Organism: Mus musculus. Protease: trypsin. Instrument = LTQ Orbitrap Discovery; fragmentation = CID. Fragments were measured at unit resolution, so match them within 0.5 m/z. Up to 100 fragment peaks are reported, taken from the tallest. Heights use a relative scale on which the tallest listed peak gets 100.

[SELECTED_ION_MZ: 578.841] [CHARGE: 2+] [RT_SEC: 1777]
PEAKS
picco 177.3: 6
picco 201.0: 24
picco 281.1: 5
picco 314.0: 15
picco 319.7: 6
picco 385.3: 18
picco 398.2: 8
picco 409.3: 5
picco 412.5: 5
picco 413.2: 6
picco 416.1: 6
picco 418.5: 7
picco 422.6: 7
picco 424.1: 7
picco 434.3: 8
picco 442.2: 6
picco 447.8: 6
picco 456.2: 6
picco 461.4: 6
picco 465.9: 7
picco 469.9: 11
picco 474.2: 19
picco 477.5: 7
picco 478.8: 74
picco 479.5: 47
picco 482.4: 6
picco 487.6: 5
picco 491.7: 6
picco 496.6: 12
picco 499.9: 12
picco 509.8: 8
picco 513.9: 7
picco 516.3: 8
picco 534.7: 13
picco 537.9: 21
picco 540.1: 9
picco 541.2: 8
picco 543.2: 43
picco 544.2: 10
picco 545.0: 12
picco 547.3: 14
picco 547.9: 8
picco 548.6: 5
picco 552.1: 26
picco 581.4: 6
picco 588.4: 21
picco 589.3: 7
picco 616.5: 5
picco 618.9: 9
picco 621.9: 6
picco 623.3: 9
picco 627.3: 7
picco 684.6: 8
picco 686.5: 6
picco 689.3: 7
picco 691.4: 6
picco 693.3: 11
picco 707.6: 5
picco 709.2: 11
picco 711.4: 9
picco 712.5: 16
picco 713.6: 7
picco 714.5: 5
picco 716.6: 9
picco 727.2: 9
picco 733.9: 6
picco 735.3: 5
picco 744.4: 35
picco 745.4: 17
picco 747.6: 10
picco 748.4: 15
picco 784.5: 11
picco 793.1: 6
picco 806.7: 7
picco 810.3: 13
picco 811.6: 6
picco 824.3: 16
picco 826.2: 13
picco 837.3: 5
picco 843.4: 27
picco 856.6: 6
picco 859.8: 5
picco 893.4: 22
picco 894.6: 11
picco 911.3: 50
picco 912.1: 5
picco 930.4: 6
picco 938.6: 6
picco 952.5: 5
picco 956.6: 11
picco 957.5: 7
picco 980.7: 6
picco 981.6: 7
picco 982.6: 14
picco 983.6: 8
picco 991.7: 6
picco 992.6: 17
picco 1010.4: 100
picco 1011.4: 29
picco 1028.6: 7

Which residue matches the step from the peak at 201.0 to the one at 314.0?
The observed gap, 113.0, agrees with the residue mass of leucine or isoleucine (L/I), 113.1.

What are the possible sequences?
{"AELVRPGTSVK": "99%"}

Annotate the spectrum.
y4+: 434.3
y6+: 588.4
y7+: 744.4
y8+: 843.4
y9+: 956.6
y9++: 478.8
y10++: 543.2
b2+: 201.0
b3+: 314.0
b8+: 824.3
b9+: 911.3
b10+: 1010.4
y4-H2O+: 416.1
y5-NH3+: 474.2
b9-H2O+: 893.4
y6+ isotope: 589.3
y7+ isotope: 745.4
b9-H2O+ isotope: 894.6
y9+ isotope: 957.5
b10+ isotope: 1011.4

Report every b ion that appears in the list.
b2, b3, b8, b9 and b10.

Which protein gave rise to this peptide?
Ig heavy chain V region MPC 11 (P01745), residues 9 to 19 (not unique: other genes encoding it, 9).